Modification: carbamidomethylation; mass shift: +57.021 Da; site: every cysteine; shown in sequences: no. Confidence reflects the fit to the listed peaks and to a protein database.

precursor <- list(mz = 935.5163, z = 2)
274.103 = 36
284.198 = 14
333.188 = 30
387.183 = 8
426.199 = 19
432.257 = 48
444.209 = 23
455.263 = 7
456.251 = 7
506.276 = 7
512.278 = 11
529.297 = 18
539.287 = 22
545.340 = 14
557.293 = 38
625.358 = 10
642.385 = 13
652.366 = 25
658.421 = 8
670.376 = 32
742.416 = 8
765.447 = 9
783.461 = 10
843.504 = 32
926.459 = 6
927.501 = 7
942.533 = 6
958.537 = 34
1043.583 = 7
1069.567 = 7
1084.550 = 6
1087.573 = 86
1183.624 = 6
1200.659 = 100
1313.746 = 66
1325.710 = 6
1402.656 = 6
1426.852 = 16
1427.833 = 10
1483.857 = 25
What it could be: {"TGDLGLLLEDGQLIVTGR": "99%"}
PTMs: none; Formula: C81H140N22O28; Mass error: -1.4 ppm; Matched intensity: 87%; Species: Myxococcus xanthus; Precursor neutral mass: 1869.018 Da
Peaks accounted for:
mz,ion
333.188,y3
432.257,y4
545.340,y5
658.421,y6
843.504,y8
958.537,y9
1087.573,y10
1200.659,y11
1313.746,y12
1483.857,y14
274.103,b3
387.183,b4
444.209,b5
557.293,b6
670.376,b7
783.461,b8
1084.550,b11
1069.567,y10-H2O
1183.624,y11-NH3
426.199,b5-H2O
539.287,b6-H2O
652.366,b7-H2O
765.447,b8-H2O
529.297,a6
642.385,a7
284.198,int. LGL

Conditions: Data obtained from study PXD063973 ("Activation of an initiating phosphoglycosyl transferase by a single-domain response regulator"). Sample: Myxococcus xanthus DK 1622. Recorded for this sample: strain: DK1622 background; material: cells. Enzymatic digestion was performed using trypsin. Instrument and fragmentation method: Orbitrap Exploris 480, HCD.